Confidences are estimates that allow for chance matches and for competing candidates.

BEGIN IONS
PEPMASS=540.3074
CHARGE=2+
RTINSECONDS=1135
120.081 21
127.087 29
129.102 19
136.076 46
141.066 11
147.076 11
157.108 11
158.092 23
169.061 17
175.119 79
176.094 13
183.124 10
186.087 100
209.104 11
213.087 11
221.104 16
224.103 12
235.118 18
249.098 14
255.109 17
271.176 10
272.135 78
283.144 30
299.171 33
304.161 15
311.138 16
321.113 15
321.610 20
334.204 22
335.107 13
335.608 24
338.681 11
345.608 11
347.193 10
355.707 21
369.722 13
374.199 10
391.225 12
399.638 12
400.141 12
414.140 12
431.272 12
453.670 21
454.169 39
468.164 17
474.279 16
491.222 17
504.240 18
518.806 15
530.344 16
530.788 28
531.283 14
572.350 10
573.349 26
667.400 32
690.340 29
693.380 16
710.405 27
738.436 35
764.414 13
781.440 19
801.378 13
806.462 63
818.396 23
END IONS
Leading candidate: ANIAHVQK(carb)R
Confidence in the match: 80%
Peak identities:
y1	175.119
y3	474.279
y4	573.349
y5	710.405
y5++	355.707
y6	781.440
y6++	391.225
b2	186.087
b3	299.171
y1-H2O	157.108
y5-NH3	693.380
y5-NH3++	347.193
y6-NH3	764.414
b2-NH3	169.061
a2	158.092
a3	271.176

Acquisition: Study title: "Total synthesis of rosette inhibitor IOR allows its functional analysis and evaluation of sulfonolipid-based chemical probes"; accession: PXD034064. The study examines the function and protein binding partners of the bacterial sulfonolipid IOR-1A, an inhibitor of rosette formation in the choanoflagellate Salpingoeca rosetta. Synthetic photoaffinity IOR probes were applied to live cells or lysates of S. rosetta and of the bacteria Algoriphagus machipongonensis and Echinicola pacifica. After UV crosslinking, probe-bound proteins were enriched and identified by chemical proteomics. Enzymatic digestion was performed using trypsin.